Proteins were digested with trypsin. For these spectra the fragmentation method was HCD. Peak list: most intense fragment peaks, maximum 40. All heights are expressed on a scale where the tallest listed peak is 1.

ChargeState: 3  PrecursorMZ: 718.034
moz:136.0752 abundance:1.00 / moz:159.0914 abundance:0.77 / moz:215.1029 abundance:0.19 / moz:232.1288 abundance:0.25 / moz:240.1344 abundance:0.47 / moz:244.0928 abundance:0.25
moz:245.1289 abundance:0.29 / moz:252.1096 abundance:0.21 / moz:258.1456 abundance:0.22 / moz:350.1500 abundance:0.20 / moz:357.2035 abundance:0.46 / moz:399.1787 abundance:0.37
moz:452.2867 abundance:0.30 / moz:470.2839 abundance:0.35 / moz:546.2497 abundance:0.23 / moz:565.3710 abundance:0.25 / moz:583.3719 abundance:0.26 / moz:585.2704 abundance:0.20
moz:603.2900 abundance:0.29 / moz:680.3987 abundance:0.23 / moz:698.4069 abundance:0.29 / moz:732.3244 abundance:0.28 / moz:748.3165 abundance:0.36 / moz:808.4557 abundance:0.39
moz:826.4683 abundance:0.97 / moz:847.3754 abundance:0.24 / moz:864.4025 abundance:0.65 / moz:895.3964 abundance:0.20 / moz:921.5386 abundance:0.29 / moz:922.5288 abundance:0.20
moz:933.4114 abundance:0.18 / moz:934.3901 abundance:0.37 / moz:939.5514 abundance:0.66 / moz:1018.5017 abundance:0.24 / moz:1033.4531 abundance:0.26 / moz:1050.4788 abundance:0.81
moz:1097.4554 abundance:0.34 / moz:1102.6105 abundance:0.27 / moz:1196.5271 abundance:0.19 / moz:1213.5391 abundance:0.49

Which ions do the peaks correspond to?
136.0752 is imm Y, 159.0914 is imm W, 215.1029 is y2-NH3, 232.1288 is y2, 240.1344 is b2-H2O, 244.0928 is int(DQ), 252.1096 is int(NH), 258.1456 is b2, 350.1500 is int(YW), 399.1787 is int(FNH), 452.2867 is b4-H2O, 470.2839 is b8²⁺, 546.2497 is int(FNHF), 565.3710 is b5-H2O, 583.3719 is b5, 585.2704 is y5-H2O, 603.2900 is y5, 680.3987 is b6-H2O, 698.4069 is b6, 808.4557 is b7-H2O, 826.4683 is b7, 847.3754 is y7-NH3, 864.4025 is y7, 921.5386 is b8-H2O, 922.5288 is b8-NH3, 939.5514 is b8, 1033.4531 is y8-NH3, 1050.4788 is y8, 1102.6105 is b9, 1196.5271 is y9-NH3, 1213.5391 is y9

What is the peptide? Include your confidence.
1. EKVLLDQIYWFNHFSNV - 0.99

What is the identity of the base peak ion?
m/z 136.0752 corresponds to imm Y, i.e. the immonium ion of tyrosine.

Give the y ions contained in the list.
y2, y5, y7, y8 and y9.

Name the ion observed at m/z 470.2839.
m/z 470.2839 = b8²⁺; the first 8 residues (EKVLLDQI), charge 2+.

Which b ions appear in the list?
b2, b5, b6, b7, b8 and b9.